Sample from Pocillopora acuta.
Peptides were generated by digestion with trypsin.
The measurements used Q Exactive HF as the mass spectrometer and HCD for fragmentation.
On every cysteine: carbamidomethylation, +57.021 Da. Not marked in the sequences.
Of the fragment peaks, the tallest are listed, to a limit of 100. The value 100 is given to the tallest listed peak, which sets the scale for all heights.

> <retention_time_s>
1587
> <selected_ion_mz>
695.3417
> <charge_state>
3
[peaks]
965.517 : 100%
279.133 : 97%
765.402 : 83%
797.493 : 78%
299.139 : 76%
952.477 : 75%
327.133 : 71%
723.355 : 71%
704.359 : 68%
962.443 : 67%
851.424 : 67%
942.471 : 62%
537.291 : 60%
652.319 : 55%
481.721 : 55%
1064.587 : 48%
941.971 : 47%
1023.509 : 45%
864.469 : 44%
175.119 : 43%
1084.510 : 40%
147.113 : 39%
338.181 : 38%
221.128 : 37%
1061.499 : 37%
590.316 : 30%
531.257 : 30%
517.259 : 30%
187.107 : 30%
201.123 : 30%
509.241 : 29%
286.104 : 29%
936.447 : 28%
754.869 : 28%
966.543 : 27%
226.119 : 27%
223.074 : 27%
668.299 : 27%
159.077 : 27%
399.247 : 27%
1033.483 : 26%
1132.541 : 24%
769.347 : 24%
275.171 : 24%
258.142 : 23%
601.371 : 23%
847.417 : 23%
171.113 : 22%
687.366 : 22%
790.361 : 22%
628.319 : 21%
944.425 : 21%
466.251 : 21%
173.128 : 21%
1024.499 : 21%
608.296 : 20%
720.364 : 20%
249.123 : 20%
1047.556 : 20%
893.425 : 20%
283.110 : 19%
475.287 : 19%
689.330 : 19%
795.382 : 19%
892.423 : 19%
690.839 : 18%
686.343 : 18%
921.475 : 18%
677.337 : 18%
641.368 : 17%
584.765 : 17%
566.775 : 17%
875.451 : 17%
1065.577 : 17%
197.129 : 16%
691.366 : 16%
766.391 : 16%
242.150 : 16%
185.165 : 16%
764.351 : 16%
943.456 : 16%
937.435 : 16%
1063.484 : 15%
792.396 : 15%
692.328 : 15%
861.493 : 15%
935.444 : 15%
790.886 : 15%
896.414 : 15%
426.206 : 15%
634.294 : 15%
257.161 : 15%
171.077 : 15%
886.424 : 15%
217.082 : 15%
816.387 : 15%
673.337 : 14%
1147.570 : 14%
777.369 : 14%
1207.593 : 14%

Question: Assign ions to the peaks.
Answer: 147.113 y(1); 257.161 y(2)-H2O; 258.142 y(2)-NH3; 275.171 y(2); 475.287 y(4); 481.721 b(8)++; 531.257 b(9)++; 566.775 b(10)++; 590.316 y(5); 608.296 b(11)-H2O++; 686.343 y(6)-H2O; 689.330 precursor-H2O+++; 690.839 b(12)++; 704.359 y(6); 847.417 b(7); 851.424 y(7); 896.414 b(16)-H2O++; 935.444 y(8)-NH3; 944.425 b(8)-H2O; 952.477 y(8); 962.443 b(8); 1023.509 y(9); 1061.499 b(9); 1132.541 b(10)

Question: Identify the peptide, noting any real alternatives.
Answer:
* FKFHSEADVATFNDTVQK (prob. 0.99)

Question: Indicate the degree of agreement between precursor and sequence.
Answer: Calc. m/z 695.3410, error +1.1 ppm.